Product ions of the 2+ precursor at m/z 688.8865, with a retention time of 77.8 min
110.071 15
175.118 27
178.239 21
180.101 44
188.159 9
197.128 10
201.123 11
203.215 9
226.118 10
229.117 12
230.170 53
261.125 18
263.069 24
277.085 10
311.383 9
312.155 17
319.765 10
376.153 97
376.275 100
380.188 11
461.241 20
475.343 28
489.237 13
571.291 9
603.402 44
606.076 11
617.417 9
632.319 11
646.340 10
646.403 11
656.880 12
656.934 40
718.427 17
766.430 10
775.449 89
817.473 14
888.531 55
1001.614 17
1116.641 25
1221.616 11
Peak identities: 376.275 -> y1, 475.343 -> y2, 603.402 -> y3, 718.427 -> y4, 775.449 -> y5, 888.531 -> y6, 1001.614 -> y7, 1116.641 -> y8, 261.125 -> b2, 376.153 -> b3, 489.237 -> b4, 197.128 -> b2-CH4SO, 312.155 -> b3-CH4SO, 461.241 -> a4, 201.123 -> internal DL-CO, 229.117 -> internal DL, 263.069 -> internal M[Oxidation]D, 230.170 -> whole tag
Sequence: IM[Oxidation]DLLGDQVK[TMT6plex], probability 0.99
Modifications: oxidation on M2 and a TMT 6/10/11-plex tag on K10 | Chemical formula: C57[13C]4H106N13[15N]O19S | Calculated mass: 1375.7584 Da | Intensity explained: 67% | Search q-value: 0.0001 | Species: Felis catus | Precursor neutral mass: 1375.758 Da

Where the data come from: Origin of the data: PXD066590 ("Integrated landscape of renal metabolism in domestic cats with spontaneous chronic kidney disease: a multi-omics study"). The sample was prepared from Felis catus. Conditions of this sample: material: kidney cortex. The digest was prepared with trypsin. Note that the instrument was Orbitrap Fusion Lumos.